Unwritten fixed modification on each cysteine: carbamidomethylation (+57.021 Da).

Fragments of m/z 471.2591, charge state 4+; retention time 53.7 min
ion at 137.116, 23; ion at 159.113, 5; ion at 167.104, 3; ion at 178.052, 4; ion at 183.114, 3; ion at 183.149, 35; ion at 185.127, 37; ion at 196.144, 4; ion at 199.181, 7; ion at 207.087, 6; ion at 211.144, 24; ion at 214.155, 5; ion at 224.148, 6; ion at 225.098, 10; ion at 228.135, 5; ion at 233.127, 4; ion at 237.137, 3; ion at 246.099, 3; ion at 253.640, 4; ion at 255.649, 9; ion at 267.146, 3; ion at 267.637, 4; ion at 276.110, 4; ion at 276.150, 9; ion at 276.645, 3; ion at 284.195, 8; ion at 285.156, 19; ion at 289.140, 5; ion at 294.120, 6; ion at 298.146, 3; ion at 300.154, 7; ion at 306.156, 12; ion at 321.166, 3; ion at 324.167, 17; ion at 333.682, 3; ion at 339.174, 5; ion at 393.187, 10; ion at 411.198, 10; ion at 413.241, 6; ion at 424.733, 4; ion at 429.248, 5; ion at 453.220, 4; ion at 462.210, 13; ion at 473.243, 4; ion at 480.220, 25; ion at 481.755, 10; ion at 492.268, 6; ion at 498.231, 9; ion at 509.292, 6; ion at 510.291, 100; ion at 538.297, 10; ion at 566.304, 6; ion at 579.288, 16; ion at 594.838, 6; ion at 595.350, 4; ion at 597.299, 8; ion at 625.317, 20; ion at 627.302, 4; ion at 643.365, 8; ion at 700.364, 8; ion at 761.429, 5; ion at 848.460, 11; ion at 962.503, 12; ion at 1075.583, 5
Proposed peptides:
1. SVHSSVPLLNSK(+8)DPIDR(+10) - 98%
Elemental formula: C68[13C]12H134N18[15N]6O27; Matched intensity: 72%; Species: Homo sapiens; Neutral mass: 1881.007 Da; Residues whose order the peaks leave open: S1-H3
What each peak is: y(1) (185.127) | y(2) (300.154) | y(3) (413.241) | y(4) (510.291) | y(4)(2+) (255.649) | y(5) (625.317) | y(6) (761.429) | y(7) (848.460) | y(7)(2+) (424.733) | y(8) (962.503) | y(8)(2+) (481.755) | y(9) (1075.583) | y(9)(2+) (538.297) | y(10)(2+) (594.838) | y(11)(2+) (643.365) | y(11)(3+) (429.248) | b(3) (324.167) | b(4) (411.198) | b(5) (498.231) | b(6) (597.299) | y(8)-NH3(2+) (473.243) | b(3)-H2O (306.156) | b(4)-H2O (393.187) | b(5)-H2O (480.220) | b(6)-H2O (579.288) | a(2) (159.113) | int(PL-CO) (183.149) | int(HS-H2O) (207.087) | int(PL) (211.144) | int(SK(+8)) (224.148) | int(HS) (225.098) | int(LN) (228.135) | int(SK(+8)D-H2O) (321.166) | int(SK(+8)D) (339.174) | int(NSK(+8)D) (453.220)

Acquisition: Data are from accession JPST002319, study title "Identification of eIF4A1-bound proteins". This sample is of Homo sapiens origin. Recorded for this sample: strain: HEK293; material: cells; extract: streptavidin pulldown; silac mix: light naive cells vs heavy SBP-tagged eIF4A1-expressing cells. Digestion of the proteins employed trypsin. Acquired on Q Exactive.